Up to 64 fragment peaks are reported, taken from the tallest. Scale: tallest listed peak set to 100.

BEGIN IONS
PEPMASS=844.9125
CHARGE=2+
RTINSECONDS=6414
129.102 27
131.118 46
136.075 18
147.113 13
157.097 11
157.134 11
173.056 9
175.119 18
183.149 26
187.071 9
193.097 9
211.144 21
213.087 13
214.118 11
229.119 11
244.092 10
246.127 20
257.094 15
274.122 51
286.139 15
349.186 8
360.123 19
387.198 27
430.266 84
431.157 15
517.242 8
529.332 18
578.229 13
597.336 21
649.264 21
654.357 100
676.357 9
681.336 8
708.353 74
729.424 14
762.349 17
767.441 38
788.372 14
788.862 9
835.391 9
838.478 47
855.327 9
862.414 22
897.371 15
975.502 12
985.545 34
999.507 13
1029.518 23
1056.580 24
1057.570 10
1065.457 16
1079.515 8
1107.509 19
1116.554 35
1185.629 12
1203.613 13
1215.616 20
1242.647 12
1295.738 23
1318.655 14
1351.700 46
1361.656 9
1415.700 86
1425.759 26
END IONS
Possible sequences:
1) LC(cam)PDM(ox)AFAIGPLPDR, probability 99%
Mods: carbamidomethylation on C2 and oxidation on M5
Chemical formula: C74H117N19O22S2
Error: +2.5 ppm
Share of listed intensity explained: 53%
Bonds covered: 12 of 14
Observed mass: 1687.810 Da
Assigned peaks:
ion	m/z
y1	175.119
PL-CO internal	183.149
PL internal	211.144
PD internal	213.087
a2	246.127
b2	274.122
PDM(ox) internal	360.123
y3	387.198
PDM(ox)A internal	431.157
PDM(ox)AF internal	578.229
y5	597.336
PDM(ox)AFA internal	649.264
y6	654.357
y13-CH4SO²⁺	676.357
y13²⁺	708.353
y7	767.441
y14²⁺	788.372
y8	838.478
y9	985.545
y10	1056.580
y11	1203.613
y12	1318.655
y13-CH4SO	1351.700
y13	1415.700

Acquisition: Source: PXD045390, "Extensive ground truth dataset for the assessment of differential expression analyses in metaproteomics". Peptides were produced with trypsin as the protease. Spectra were acquired by HCD fragmentation; the instrument was Orbitrap Exploris 480.